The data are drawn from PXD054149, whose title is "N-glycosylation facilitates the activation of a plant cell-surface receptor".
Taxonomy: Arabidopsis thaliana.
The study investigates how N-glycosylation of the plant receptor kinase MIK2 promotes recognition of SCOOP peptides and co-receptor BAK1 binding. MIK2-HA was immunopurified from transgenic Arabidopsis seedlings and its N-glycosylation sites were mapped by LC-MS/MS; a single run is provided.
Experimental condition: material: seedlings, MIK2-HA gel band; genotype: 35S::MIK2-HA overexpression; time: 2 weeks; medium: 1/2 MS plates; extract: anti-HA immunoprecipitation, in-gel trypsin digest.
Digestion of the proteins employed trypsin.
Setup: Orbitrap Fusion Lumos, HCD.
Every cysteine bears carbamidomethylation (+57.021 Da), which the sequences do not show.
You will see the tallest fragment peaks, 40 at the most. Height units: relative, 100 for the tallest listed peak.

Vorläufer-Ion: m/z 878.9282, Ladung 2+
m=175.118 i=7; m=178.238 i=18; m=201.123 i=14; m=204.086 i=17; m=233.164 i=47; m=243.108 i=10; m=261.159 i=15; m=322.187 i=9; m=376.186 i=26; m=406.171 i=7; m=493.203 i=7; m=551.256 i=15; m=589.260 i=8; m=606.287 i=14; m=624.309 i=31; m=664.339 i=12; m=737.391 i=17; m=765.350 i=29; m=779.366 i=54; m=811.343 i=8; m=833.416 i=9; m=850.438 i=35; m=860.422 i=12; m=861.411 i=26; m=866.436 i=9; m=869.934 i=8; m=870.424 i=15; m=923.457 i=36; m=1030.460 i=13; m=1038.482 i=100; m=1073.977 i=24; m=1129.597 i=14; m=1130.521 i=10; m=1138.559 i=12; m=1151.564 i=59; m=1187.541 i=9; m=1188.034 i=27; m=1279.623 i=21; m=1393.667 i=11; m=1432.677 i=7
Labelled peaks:
175.118 y1 +R
322.187 y2 +F
624.309 y5 +SSQ
737.391 y6 +I
866.436 y7 +E
923.457 y8 +G
1038.482 y9 +D
1151.564 y10 +L
1279.623 y11 +Q
1393.667 y12 +N
201.123 b2 +LS
606.287 b5 +YNQ
589.260 b5-NH3
243.108 internal NQ
406.171 internal YNQ
493.203 internal SYNQ
Candidate: LSYNQLDGEISSQFR (high)
Calculated mass: 1755.8428 Da
Precursor error: -0.5 ppm
Intensity explained: 44%
Bonds covered: 11 of 14
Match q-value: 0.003
Measured neutral mass: 1755.842 Da
Cleavage: one end was not made by the enzyme